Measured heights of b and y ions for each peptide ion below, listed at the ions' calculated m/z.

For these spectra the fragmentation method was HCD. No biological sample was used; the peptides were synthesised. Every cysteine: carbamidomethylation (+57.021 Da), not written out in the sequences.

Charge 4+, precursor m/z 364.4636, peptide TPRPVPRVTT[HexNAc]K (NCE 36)
[551.330 500] "b5"
[502.804 630] "b9(2+)"
[452.280 400] "b8(2+)"
[402.746 510] "b7(2+)"
[355.209 900] "b3"
[226.634 190] "b4(2+)"
[199.108 70] "b2"
[178.108 220] "b3(2+)"
[147.113 1000] "y1"

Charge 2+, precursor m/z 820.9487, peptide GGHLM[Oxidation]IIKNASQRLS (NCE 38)
[1276.704 30] "y11"
[1129.669 220] "y10"
[1016.585 350] "y9"
[903.501 340] "y8"
[775.406 190] "y7"
[661.363 80] "y6"
[625.313 70] "b6"
[590.326 50] "y5"
[512.229 210] "b5"
[503.294 40] "y4"
[452.254 20] "y8(2+)"
[375.235 20] "y3"
[365.193 290] "b4"
[252.109 1000] "b3"
[110.071 330] "imm H"

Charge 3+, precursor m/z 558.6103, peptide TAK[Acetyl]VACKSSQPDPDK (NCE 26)
[1232.558 10] "y11"
[1103.551 40] "b10"
[1001.490 30] "y9"
[975.493 30] "b9"
[888.461 20] "b8"
[873.395 90] "y8"
[786.888 130] "y14(2+)"
[786.363 60] "y7"
[751.369 1000] "y13(2+)"
[699.331 30] "y6"
[673.334 30] "b6"
[666.317 900] "y12(2+)"
[658.319 40] "b12(2+)"
[616.782 670] "y11(2+)"
[581.264 140] "y10(2+)"
[571.272 370] "y5"
[552.279 60] "b10(2+)"
[513.303 30] "b5"
[501.249 450] "y9(2+)"
[488.250 20] "b9(2+)"
[474.219 10] "y4"
[444.734 30] "b8(2+)"
[442.266 110] "b4"
[401.218 20] "b7(2+)"
[359.193 480] "y3"
[343.198 350] "b3"
[286.140 60] "y5(2+)"
[262.140 20] "y2"
[173.092 200] "b2"
[147.113 60] "y1"

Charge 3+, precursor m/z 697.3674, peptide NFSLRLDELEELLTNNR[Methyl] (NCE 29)
[1459.743 70] "b12"
[1346.659 300] "b11"
[1217.616 180] "b10"
[1088.573 200] "b9"
[1002.521 100] "y8"
[988.526 10] "y16(2+)"
[975.489 290] "b8"
[914.992 310] "y15(2+)"
[873.479 240] "y7"
[871.476 50] "y14(2+)"
[846.447 50] "b7"
[837.441 10] "b14(2+)"
[814.934 30] "y13(2+)"
[744.436 270] "y6"
[731.420 30] "b6"
[730.375 40] "b12(2+)"
[673.833 290] "b11(2+)"
[631.352 830] "y5"
[618.336 30] "b5"
[609.312 190] "b10(2+)"
[544.790 70] "b9(2+)"
[518.268 1000] "y4"
[488.248 80] "b8(2+)"
[417.220 270] "y3"
[372.722 20] "y6(2+)"
[349.151 10] "b3"
[316.180 40] "y5(2+)"
[303.178 50] "y2"
[262.119 130] "b2"
[189.135 40] "y1"

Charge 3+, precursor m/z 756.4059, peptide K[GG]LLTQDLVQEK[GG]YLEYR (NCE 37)
[1341.680 240] "y9"
[1242.611 660] "y8"
[1114.553 460] "y7"
[985.510 630] "y6"
[813.446 410] "b6"
[743.372 1000] "y5"
[671.344 250] "y9(2+)"
[580.309 490] "y4"
[469.313 340] "b3"
[467.225 490] "y3"
[372.190 120] "y5(2+)"
[356.229 230] "b2"
[338.182 420] "y2"
[175.119 610] "y1"

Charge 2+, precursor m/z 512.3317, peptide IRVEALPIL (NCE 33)
[892.561 130] "b8"
[779.477 10] "b7"
[682.425 1000] "b6"
[569.341 170] "b5"
[498.303 30] "b4"
[390.242 50] "b7(2+)"
[342.239 90] "y3"
[341.716 40] "b6(2+)"
[245.186 20] "y2"
[132.102 80] "y1"

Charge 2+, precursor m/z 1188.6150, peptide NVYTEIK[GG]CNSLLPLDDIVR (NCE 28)
[1899.000 20] "y15"
[1769.958 40] "y14"
[1656.874 150] "y13"
[1549.768 180] "b12"
[1436.684 60] "b11"
[1414.736 220] "y12"
[1323.600 20] "b10"
[1254.705 120] "y11"
[1236.568 20] "b9"
[1140.662 100] "y10"
[1131.594 100] "y18(2+)"
[1122.525 40] "b8"
[1082.059 130] "y17(2+)"
[1053.630 80] "y9"
[1000.528 70] "y16(2+)"
[962.494 70] "b7"
[950.004 30] "y15(2+)"
[940.546 260] "y8"
[885.483 40] "y14(2+)"
[828.941 40] "y13(2+)"
[827.462 1000] "y7"
[730.409 10] "y6"
[720.356 80] "b6"
[617.325 50] "y5"
[607.272 80] "b5"
[502.298 80] "y4"
[478.230 30] "b4"
[387.271 40] "y3"
[377.182 60] "b3"
[274.187 20] "y2"
[214.119 50] "b2"
[175.119 60] "y1"

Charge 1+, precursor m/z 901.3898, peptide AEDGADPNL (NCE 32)
[559.199 160] "b6"
[458.225 160] "y4"
[444.173 30] "b5"
[373.135 40] "b4"
[343.198 1000] "y3"
[316.114 70] "b3"
[246.145 170] "y2"
[201.087 80] "b2"

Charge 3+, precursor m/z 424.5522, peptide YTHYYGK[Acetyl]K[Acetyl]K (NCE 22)
[870.472 110] "y6"
[785.325 40] "b6"
[707.409 110] "y5"
[565.241 80] "b4"
[554.793 1000] "y8(2+)"
[544.345 440] "y4"
[504.269 230] "y7(2+)"
[487.324 110] "y3"
[435.740 50] "y6(2+)"
[402.177 120] "b3"
[364.656 10] "b5(2+)"
[354.208 60] "y5(2+)"
[317.218 140] "y2"
[272.676 80] "y4(2+)"
[265.118 10] "b2"
[244.166 30] "y3(2+)"
[147.113 40] "y1"

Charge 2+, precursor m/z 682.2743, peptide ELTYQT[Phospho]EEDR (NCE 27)
[1121.415 1000] "y8"
[1020.367 880] "y7"
[857.304 510] "y6"
[729.245 440] "y5"
[635.304 80] "b5"
[617.753 150] "y9(2+)"
[561.211 880] "y8(2+)"
[548.231 490] "y4"
[510.687 500] "y7(2+)"
[507.245 50] "b4"
[429.155 240] "y6(2+)"
[419.188 380] "y3"
[344.182 300] "b3"
[290.146 240] "y2"
[243.134 550] "b2"
[175.119 230] "y1"

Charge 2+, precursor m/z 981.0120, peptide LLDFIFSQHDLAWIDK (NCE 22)
[1400.721 200] "b12"
[1359.669 940] "y11"
[1329.684 210] "b11"
[1216.600 300] "b10"
[1212.601 550] "y10"
[1125.569 230] "y9"
[997.510 760] "y8"
[867.928 690] "y14(2+)"
[860.451 220] "y7"
[810.414 350] "y13(2+)"
[793.904 180] "b13(2+)"
[749.423 240] "b6"
[745.424 260] "y6"
[680.338 220] "y11(2+)"
[602.355 300] "b5"
[561.303 810] "y4"
[489.271 800] "b4"
[375.224 920] "y3"
[342.202 160] "b3"
[262.140 1000] "y2"
[147.113 210] "y1"

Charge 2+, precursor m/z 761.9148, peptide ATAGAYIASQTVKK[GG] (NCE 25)
[1279.700 140] "y11"
[1151.642 620] "y9"
[988.579 480] "y8"
[875.495 1000] "y7"
[804.457 470] "y6"
[726.396 90] "y13(2+)"
[719.372 70] "b8"
[717.425 80] "y5"
[675.872 200] "y12(2+)"
[648.335 210] "b7"
[631.841 90] "b13(2+)"
[589.367 160] "y4"
[576.325 60] "y9(2+)"
[535.251 230] "b6"
[488.319 110] "y3"
[389.251 270] "y2"
[372.188 210] "b5"
[301.151 170] "b4"
[261.156 290] "y1"

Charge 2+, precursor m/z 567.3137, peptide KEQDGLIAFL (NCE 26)
[1002.525 260] "b9"
[855.457 1000] "b8"
[784.420 390] "b7"
[671.336 180] "b6"
[501.766 20] "b9(2+)"
[501.230 20] "b4"
[463.292 20] "y4"
[428.232 160] "b8(2+)"
[392.714 80] "b7(2+)"
[386.203 20] "b3"
[350.207 50] "y3"
[279.170 440] "y2"
[132.102 120] "y1"

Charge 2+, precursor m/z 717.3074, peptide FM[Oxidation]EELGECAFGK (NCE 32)
[1286.539 30] "y11"
[1139.504 820] "y10"
[1083.412 10] "b9"
[1010.461 350] "y9"
[881.419 630] "y8"
[852.344 20] "b7"
[768.334 1000] "y7"
[723.302 10] "b6"
[711.313 140] "y6"
[666.280 30] "b5"
[643.773 40] "y11(2+)"
[582.270 340] "y5"
[553.196 240] "b4"
[441.213 10] "y8(2+)"
[424.154 280] "b3"
[422.240 210] "y4"
[351.203 420] "y3"
[295.111 680] "b2"
[204.134 400] "y2"
[147.113 100] "y1"